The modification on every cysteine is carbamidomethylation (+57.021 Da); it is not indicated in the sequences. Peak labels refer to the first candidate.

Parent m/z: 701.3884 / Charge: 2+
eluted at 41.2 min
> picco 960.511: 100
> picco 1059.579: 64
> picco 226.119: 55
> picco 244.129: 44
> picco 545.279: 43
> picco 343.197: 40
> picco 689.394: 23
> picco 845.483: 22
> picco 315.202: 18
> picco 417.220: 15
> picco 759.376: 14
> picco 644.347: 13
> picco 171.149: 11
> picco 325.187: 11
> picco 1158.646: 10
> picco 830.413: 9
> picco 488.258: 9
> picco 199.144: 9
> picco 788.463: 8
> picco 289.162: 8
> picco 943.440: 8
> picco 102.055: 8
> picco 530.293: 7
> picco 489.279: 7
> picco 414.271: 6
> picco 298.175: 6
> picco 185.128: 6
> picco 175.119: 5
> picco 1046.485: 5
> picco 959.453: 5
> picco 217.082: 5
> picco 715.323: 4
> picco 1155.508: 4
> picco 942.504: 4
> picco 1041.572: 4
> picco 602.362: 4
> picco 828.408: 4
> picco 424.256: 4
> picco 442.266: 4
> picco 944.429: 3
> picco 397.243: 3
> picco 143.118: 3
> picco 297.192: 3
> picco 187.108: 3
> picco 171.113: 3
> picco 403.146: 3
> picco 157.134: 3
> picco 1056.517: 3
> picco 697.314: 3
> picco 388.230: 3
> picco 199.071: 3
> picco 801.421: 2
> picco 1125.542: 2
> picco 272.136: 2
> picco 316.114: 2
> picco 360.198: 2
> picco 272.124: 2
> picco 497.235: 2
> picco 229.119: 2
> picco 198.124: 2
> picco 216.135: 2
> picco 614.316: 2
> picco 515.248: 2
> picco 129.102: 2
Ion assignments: {"171.149": "int. VV-CO", "175.119": "y1", "187.108": "int. SV", "199.144": "int. VV", "216.135": "a3", "226.119": "b3-H2O", "244.129": "b3", "272.124": "int. VN[Deamidated]G", "272.136": "y2-NH3", "289.162": "y2", "315.202": "a4", "325.187": "b4-H2O", "343.197": "b4", "388.230": "y3", "414.271": "a5", "424.256": "b5-H2O", "442.266": "b5", "489.279": "y4", "530.293": "y10++", "602.362": "y5", "614.316": "b7", "689.394": "y6", "788.463": "y7", "845.483": "y8", "942.504": "y9-H2O", "960.511": "y9", "1041.572": "y10-H2O", "1059.579": "y10", "1158.646": "y11"}
Sequence: GSVVVN[Deamidated]GVSLTVNR
Confidence: very high
Modified residues: deamidation on N6 | Formula: C59H104N18O21 | Precursor mass error: -0.1 ppm | Protein's organism: Cupriavidus necator | Observed mass: 1400.762 Da | Order not fixed by the main ion series: G1-V3

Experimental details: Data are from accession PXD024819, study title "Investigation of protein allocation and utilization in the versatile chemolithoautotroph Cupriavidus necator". The material is from Cupriavidus necator H16. Sample conditions: strain: H16 (DSM 428); genome: GCA_000009285.2; material: whole cells; setting: chemostat steady state; medium: minimal medium, ammonium limitation (fructose carbon source); dilution rate: 0.20 per hour. Proteolysis was carried out with trypsin. Measured on Q Exactive HF (HCD).